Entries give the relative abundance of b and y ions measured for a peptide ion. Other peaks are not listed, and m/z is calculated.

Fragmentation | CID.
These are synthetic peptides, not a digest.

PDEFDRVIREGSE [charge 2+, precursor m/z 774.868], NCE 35
[342.130, 20] [b3]
[473.259, 350] [y8^2]
[489.198, 10] [b4]
[530.773, 20] [y9^2]
[564.793, 70] [b9^2]
[577.258, 70] [y5]
[604.225, 410] [b5]
[629.315, 80] [b10^2]
[657.826, 10] [b11^2]
[668.828, 999] [y11^2]
[690.342, 70] [y6]
[701.341, 70] [b12^2]
[726.342, 40] [y12^2]
[760.326, 40] [b6]
[789.410, 80] [y7]
[859.394, 20] [b7]
[945.511, 110] [y8]
[972.479, 50] [b8]

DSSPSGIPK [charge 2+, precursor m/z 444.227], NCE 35
[203.066, 219] [b2]
[244.166, 658] [y2]
[290.098, 97] [b3]
[299.682, 317] [y6^2]
[343.198, 317] [y7^2]
[387.151, 24] [b4]
[414.271, 24] [y4]
[501.303, 49] [y5]
[598.356, 999] [y6]
[644.289, 414] [b7]
[685.388, 634] [y7]

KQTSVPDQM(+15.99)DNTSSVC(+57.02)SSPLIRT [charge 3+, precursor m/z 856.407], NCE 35
[276.167, 60] [y2]
[389.251, 20] [y3]
[445.241, 20] [b4]
[467.245, 30] [y8^2]
[516.245, 20] [b9^2]
[544.309, 380] [b5]
[599.388, 270] [y5]
[603.811, 20] [y11^2]
[654.335, 20] [y12^2]
[681.304, 40] [b12^2]
[686.420, 160] [y6]
[711.356, 10] [y13^2]
[724.820, 40] [b13^2]
[756.389, 50] [b7]
[768.870, 30] [y14^2]
[773.452, 180] [y7]
[817.870, 150] [b15^2]
[842.387, 30] [y15^2]
[884.447, 40] [b8]
[897.885, 50] [b16^2]
[906.417, 30] [y16^2]
[933.482, 370] [y8]
[941.401, 80] [b17^2]
[984.917, 110] [b18^2]
[1012.457, 999] [y18^2]
[1031.483, 20] [b9]
[1032.551, 100] [y9]
[1033.444, 40] [b19^2]
[1061.991, 110] [y19^2]
[1089.986, 30] [b20^2]
[1105.507, 20] [y20^2]
[1119.583, 100] [y10]
[1146.510, 240] [b10]
[1156.031, 20] [y21^2]
[1206.615, 60] [y11]
[1220.060, 20] [y22^2]
[1260.552, 20] [b11]
[1307.662, 10] [y12]
[1536.732, 10] [y14]

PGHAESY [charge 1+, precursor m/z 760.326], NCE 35
[269.113, 20] [y2]
[292.140, 210] [b3]
[363.178, 410] [b4]
[469.193, 20] [y4]
[492.220, 999] [b5]
[579.252, 949] [b6]
[606.252, 629] [y5]
[663.273, 120] [y6]

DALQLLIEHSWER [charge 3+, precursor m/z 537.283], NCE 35
[187.071, 100] [b2]
[300.155, 140] [b3]
[304.162, 10] [y2]
[357.670, 50] [y5^2]
[422.191, 120] [y6^2]
[428.214, 80] [b4]
[478.733, 559] [y7^2]
[490.241, 20] [y3]
[517.287, 30] [b9^2]
[577.273, 40] [y4]
[591.817, 789] [y9^2]
[654.382, 150] [b6]
[655.846, 809] [y10^2]
[712.388, 999] [y11^2]
[714.332, 40] [y5]
[747.907, 20] [y12^2]
[767.466, 20] [b7]
[843.374, 50] [y6]

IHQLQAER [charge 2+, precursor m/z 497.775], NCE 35
[175.119, 40] [y1]
[251.150, 470] [b2]
[252.132, 50] [y4^2]
[304.162, 10] [y2]
[375.199, 60] [y3]
[379.209, 200] [b3]
[441.233, 430] [y7^2]
[492.293, 40] [b4]
[503.257, 30] [y4]
[616.341, 260] [y5]
[620.352, 30] [b5]
[691.389, 20] [b6]
[744.400, 999] [y6]
[820.431, 40] [b7]

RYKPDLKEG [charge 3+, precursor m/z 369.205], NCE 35
[205.082, 20] [y2]
[224.637, 20] [b3^2]
[273.163, 110] [b4^2]
[320.172, 270] [b2]
[329.674, 999] [y6^2]
[330.677, 310] [b5^2]
[333.177, 140] [y3]
[387.219, 130] [b6^2]
[393.721, 20] [y7^2]
[446.261, 230] [y4]
[448.267, 579] [b3]
[451.266, 290] [b7^2]
[475.253, 30] [y8^2]
[515.788, 70] [b8^2]
[545.319, 40] [b4]
[561.288, 150] [y5]
[658.341, 110] [y6]
[660.346, 40] [b5]
[773.430, 50] [b6]

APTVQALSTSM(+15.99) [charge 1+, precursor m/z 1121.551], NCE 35
[441.165, 50] [y4]
[497.272, 200] [b5]
[554.249, 80] [y5]
[568.309, 330] [b6]
[625.286, 180] [y6]
[681.393, 999] [b7]
[753.345, 240] [y7]
[768.425, 250] [b8]
[852.413, 180] [y8]
[869.473, 310] [b9]
[953.461, 40] [y9]
[956.505, 280] [b10]
[1050.514, 50] [y10]

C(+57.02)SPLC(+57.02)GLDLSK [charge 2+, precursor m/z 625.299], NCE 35
[234.145, 30] [y2]
[248.070, 180] [b2]
[345.123, 20] [b3]
[347.229, 60] [y3]
[458.207, 60] [b4]
[462.256, 90] [y4]
[501.768, 909] [y9^2]
[545.284, 50] [y10^2]
[575.340, 30] [y5]
[618.237, 50] [b5]
[632.361, 160] [y6]
[788.343, 50] [b7]
[792.392, 200] [y7]
[903.370, 60] [b8]
[905.476, 40] [y8]
[1002.529, 999] [y9]
[1016.454, 40] [b9]
[1103.486, 20] [b10]

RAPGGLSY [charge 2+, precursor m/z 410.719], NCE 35
[182.081, 569] [y1]
[228.146, 110] [b2]
[269.113, 549] [y2]
[320.182, 200] [b7^2]
[382.197, 40] [y3]
[439.241, 40] [b5]
[552.325, 729] [b6]
[593.293, 140] [y6]
[639.357, 999] [b7]

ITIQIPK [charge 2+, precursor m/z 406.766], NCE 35
[215.139, 320] [b2]
[244.166, 140] [y2]
[299.700, 40] [y5^2]
[350.224, 20] [y6^2]
[357.250, 60] [y3]
[456.282, 40] [b4]
[485.308, 140] [y4]
[569.366, 70] [b5]
[598.392, 999] [y5]
[666.419, 10] [b6]
[699.440, 260] [y6]